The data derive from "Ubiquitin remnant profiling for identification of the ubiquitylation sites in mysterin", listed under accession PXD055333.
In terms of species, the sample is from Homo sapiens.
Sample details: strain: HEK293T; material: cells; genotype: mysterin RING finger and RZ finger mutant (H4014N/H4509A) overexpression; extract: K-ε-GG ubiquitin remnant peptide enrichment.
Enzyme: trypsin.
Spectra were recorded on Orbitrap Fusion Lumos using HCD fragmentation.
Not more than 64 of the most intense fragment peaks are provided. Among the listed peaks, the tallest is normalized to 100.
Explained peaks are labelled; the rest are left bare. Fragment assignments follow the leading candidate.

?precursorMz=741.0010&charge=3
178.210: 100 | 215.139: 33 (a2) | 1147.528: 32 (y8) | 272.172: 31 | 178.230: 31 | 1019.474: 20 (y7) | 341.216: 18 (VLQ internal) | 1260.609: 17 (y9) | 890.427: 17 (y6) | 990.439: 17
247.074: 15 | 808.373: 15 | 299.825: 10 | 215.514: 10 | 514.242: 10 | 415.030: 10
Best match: ELMDEEDVLQEC(+57.02)K(+114.04)AQNR
Match probability: 0.90
Modifications: carbamidomethylation on C12 and a diglycine remnant of ubiquitin on K13
Chemical formula: C88H145N27O36S2
Precursor error: +1.1 ppm
Matched intensity: 36%
Backbone bonds with an ion: 4 of 16
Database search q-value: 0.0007
Species: Homo sapiens
Precursor neutral mass: 2219.981 Da